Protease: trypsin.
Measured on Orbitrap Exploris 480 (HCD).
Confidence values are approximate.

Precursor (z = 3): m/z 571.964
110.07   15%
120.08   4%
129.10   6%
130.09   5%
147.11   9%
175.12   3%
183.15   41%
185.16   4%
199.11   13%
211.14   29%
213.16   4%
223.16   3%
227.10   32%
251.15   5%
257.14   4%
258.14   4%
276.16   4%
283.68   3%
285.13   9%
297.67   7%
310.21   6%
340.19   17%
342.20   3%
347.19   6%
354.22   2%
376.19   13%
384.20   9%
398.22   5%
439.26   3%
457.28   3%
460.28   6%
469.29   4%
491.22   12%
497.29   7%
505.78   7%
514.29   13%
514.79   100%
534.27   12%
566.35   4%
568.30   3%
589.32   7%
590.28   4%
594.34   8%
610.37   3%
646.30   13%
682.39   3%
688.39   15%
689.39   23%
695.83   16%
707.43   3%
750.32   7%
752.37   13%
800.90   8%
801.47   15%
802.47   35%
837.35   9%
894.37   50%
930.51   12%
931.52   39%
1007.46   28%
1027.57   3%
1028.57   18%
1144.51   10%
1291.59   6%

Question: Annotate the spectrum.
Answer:
- y8, 894.37
- a2, 183.15
- b2, 211.14
- y9, 1007.46
- y12²⁺, 695.83
- immonium H, 110.07
- y13²⁺, 752.37
- y11²⁺, 646.30
- y3, 376.19
- y4, 491.22
- y14³⁺, 534.27
- y10, 1144.51
- internal-VFH, 384.20
- y7, 837.35
- internal-PLVFH, 594.34
- y14²⁺, 800.90
- internal-LVFH, 497.29
- y6, 750.32
- internal-PLV, 310.21
- y11, 1291.59
- internal-FHL, 398.22
- immonium F, 120.08
- y5, 590.28
- internal-LGS, 258.14
- internal-PLVF, 457.28
- b6, 707.43
- y1, 175.12
- b6²⁺, 354.22

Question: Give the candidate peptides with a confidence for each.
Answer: LPLVFHLGSC(cam)VDNSR
Confidence: confident
Probably co-isolated: LPEIVELAEK, 2+, precursor 570.83. Ions: y1 147.11, y2 276.16, b3 340.19, y3 347.19, y4 460.28, y5 589.32, y6 688.39, y7 801.47, y8 930.51, y9 1027.57